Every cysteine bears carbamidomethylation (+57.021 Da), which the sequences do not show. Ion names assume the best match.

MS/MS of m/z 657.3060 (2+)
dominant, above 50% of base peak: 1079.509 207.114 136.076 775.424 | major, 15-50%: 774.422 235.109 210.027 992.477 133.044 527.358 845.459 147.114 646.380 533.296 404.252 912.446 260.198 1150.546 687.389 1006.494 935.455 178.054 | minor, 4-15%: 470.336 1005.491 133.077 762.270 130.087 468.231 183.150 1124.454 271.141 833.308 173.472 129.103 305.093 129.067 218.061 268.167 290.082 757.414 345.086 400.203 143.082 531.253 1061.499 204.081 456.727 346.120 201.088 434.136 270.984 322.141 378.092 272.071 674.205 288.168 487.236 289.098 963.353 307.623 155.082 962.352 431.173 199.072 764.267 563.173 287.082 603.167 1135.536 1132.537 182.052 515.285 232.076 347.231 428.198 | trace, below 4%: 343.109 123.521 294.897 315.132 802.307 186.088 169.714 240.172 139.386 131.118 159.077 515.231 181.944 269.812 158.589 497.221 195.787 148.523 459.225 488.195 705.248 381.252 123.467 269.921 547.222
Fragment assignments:
  147.114 y1
  260.198 y2
  347.231 y3
  404.252 y4
  533.296 y5
  646.380 y6
  775.424 y7
  935.455 y8
  468.231 y8^2+
  992.477 y9
  1079.509 y10
  1150.546 y11
  235.109 b2
  322.141 b3
  129.103 y1-H2O
  130.087 y1-NH3
  515.285 y5-H2O
  757.414 y7-H2O
  459.225 y8-H2O^2+
  1061.499 y10-H2O
  531.253 y10-H2O^2+
  1132.537 y11-H2O
  207.114 a2
  159.077 internal AS
  218.061 internal GC
  272.071 internal CE-H2O
  287.082 internal SGC-H2O
  290.082 internal CE
  305.093 internal SGC
  434.136 internal SGCE
  133.044 immonium C(cam)
  136.076 immonium Y
Peptide call: YASGCEIEGSIK (prob. 99%)
Modifications: only the fixed ones
Monoisotopic mass: 1312.5969 Da
Share of listed intensity explained: 57%
Bonds covered: 11 of 11
Measured neutral mass: 1312.597 Da
Likely also present: AAQCGCGGAECASCGPILK, charge 3, m/z 656.28; its peaks: b2 143.082, b3 271.141, b4 431.173, y4 470.336, b5 488.195, y5 527.358, y6 687.389, b7 705.248, b8 762.270, y7 774.422, b9 833.308, y8 845.459, b10 962.352, y9 1005.491

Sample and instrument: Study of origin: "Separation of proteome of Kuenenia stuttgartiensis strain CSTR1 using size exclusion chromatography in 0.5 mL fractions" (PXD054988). Sample species: Candidatus Kuenenia stuttgartensis. Experimental condition: run type: fraction series; strain: CSTR1; material: cell extract; extract: size exclusion fraction F17 (0.5 mL); fraction: F17. The digestion used trypsin. Instrument and fragmentation method: Orbitrap Fusion, HCD.